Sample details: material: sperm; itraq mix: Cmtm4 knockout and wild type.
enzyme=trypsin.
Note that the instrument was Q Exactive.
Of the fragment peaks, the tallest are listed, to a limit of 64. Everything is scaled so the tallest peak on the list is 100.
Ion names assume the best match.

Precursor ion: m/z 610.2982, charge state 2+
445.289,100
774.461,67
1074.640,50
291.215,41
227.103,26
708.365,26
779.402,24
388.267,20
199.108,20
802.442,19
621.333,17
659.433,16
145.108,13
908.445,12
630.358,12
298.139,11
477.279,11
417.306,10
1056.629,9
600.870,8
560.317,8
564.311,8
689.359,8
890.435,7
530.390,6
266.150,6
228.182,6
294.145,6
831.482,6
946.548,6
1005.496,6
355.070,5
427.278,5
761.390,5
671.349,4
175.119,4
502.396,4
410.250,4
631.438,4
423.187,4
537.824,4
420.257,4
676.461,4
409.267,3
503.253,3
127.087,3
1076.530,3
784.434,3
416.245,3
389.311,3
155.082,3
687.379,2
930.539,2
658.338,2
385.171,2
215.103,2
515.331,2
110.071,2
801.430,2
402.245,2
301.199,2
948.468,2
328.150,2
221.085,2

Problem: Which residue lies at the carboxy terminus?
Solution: It is lysine (K).

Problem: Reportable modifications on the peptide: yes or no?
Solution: Yes, the peptide bears acetylation on the N-terminus and an iTRAQ 4-plex tag on K11.

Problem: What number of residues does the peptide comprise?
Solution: 11 amino acid residues.

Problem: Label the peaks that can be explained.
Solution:
291.215: y(1) +K(+144.10)
420.257: y(2) +E
477.279: y(3) +G
564.311: y(4) +S
621.333: y(5) +G
708.365: y(6) +S
779.402: y(7) +A
908.445: y(8) +E
1005.496: y(9) +P
503.253: y(9)²⁺
215.103: b(2) +(+42.01)-AT
402.245: y(2)-H2O
761.390: y(7)-H2O
890.435: y(8)-H2O
294.145: b(3)-H2O
423.187: b(4)-H2O
298.139: internal-PEA
328.150: internal-TPE
385.171: internal-PEAS
145.108: cleaved tag

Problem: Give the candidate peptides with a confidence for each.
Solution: (+42.01)-ATPEASGSGEK(+144.10) (very high, 99%)

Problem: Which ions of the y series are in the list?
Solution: y1, y2, y3, y4, y5, y6, y7, y8 and y9.

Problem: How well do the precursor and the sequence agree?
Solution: The m/z should be 610.2998 in theory, so the error is -2.6 ppm.

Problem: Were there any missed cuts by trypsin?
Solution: No missed sites.